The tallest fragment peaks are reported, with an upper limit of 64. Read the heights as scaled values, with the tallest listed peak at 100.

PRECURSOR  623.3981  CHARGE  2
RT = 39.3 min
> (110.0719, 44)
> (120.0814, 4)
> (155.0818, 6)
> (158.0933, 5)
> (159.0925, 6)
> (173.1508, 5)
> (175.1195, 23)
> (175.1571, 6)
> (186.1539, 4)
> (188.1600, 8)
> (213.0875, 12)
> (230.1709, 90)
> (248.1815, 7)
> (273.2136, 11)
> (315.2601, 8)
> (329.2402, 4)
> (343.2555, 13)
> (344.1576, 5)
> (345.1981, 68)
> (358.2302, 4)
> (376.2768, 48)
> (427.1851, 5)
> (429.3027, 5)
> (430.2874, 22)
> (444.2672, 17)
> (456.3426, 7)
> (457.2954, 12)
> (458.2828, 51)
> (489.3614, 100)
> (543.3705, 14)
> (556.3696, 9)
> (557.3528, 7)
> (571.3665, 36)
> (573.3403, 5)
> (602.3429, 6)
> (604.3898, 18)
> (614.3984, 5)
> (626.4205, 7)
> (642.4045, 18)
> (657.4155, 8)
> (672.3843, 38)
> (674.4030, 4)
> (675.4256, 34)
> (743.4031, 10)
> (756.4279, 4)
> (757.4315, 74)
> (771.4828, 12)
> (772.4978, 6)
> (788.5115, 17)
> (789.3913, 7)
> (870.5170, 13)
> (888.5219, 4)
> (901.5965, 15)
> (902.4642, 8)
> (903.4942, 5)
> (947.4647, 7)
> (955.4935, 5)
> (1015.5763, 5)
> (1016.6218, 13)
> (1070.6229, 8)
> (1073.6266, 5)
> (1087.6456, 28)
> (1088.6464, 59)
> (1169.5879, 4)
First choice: (tmt)-DLIADLK(tmt)
Probability correct: 99%
Mods: a TMT 6/10/11-plex tag on the N-terminus and a TMT 6/10/11-plex tag on K7; Molecular formula: C51[13C]8H102N10[15N]2O16; Precursor mass error: +5.7 ppm; Intensity explained: 57%; Bond coverage: 6 of 6; Protein's organism: Homo sapiens; Precursor neutral mass: 1244.782 Da; Order taken from the database: none
Interpreted peaks: whole tag = 230.1709; b1 = 345.1981; y1 = 376.2768; a2 = 430.2874; b2 = 458.2828; y2 = 489.3614; a3 = 543.3705; b3 = 571.3665; y3 = 604.3898; b4 = 642.4045; y4-H2O = 657.4155; y4 = 675.4256; b5 = 757.4315; y5-NH3 = 771.4828; y5 = 788.5115; b6 = 870.5170; y6 = 901.5965
Likely co-fragmented peptide: (tmt)-VDIDAPDVDVHGPDWHLK(tmt) (4+, m/z 622.33): b2 = 444.2672; b3 = 557.3528; y3 = 626.4205; b7 = 955.4935; b9 = 1169.5879

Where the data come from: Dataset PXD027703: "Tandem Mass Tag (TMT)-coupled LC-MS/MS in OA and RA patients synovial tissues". Biological source: Homo sapiens. The sample: run type: fraction series; material: synovial tissue; mixed groups: rheumatoid arthritis pools and osteoarthritis pools; extract: high pH reversed-phase peptide fraction. Cleaved with trypsin. Mass spectrometer Q Exactive, fragmentation HCD.